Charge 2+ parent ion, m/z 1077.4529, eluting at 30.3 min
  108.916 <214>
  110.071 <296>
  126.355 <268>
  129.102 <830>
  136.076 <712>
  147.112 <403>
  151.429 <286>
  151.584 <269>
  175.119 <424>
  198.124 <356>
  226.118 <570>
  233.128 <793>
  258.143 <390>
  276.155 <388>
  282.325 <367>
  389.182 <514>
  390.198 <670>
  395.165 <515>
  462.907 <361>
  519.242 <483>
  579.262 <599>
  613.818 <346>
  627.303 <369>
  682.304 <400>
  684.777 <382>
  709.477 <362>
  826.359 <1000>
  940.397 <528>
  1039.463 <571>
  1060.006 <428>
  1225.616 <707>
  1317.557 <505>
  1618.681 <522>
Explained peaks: {"147.112": "y_1", "276.155": "y_2", "390.198": "y_3", "519.242": "y_4", "682.304": "y_5", "826.359": "y_7", "940.397": "y_8", "1039.463": "y_9", "1317.557": "y_11", "1618.681": "y_14", "389.182": "b_3", "129.102": "y_1-H2O", "258.143": "y_2-H2O", "233.128": "a_2", "198.124": "PQ-CO internal", "226.118": "PQ internal", "136.076": "Imm-Y"}
Suggested sequence: YPQM[Oxidation]ATEYDVNGSYENEK
Probability correct: 99%
Calculated monoisotopic mass: 2152.8895 Da; Intensity explained: 61%; Bond coverage: 11 of 17; Residues whose order the peaks leave open: Y1-Q3, A5-E7, Y8-D9, G12-S13

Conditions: Sample: Prevotella intermedia ATCC 25611 = DSM 20706. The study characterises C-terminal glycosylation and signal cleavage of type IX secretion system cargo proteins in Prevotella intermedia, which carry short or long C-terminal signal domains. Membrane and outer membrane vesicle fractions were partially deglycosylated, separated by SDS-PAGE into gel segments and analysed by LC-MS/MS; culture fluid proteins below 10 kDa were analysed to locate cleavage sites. Sample conditions: strain: ATCC 25611; medium: brain-heart infusion and tryptic soy broth with hemin, vitamin K and cysteine; time: 24 h growth. Digested with trypsin. Spectra were acquired on Orbitrap Fusion Lumos.